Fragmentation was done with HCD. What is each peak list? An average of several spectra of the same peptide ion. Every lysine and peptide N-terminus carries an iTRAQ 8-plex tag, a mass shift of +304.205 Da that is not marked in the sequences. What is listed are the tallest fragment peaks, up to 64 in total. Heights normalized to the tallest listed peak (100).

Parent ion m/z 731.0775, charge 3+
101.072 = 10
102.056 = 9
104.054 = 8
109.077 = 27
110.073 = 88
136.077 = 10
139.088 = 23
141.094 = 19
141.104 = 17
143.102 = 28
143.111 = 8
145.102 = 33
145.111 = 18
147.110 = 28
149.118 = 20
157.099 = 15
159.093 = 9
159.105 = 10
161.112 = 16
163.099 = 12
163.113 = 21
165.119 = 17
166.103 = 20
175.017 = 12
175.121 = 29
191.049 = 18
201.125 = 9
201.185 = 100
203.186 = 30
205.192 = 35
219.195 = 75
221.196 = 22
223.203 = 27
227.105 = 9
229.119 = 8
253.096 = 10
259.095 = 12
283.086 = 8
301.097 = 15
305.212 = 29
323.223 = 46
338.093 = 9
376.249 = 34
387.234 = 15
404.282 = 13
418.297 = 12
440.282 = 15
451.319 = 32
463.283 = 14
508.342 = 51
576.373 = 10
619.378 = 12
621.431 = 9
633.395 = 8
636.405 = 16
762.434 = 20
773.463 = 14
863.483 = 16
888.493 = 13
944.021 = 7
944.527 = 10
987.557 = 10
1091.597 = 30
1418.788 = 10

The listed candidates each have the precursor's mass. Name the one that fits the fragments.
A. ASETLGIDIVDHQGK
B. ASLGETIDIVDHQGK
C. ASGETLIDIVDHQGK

It is B, ASLGETIDIVDHQGK. Matched b and y ions stand at 12 for A, 15 for B and 12 for C.

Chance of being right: 99%
What each peak is: 101.072 imm(Q), 102.056 imm(E), 110.073 imm(H), 305.212 intact tag, 376.249 b1, 387.234 y4(2+), 451.319 y1, 463.283 b2, 508.342 y2, 576.373 b3, 619.378 y3-NH3, 633.395 b4, 636.405 y3, 762.434 b5, 773.463 y4, 863.483 b6, 888.493 y5, 987.557 y6, 1091.597 b8, 1418.788 b11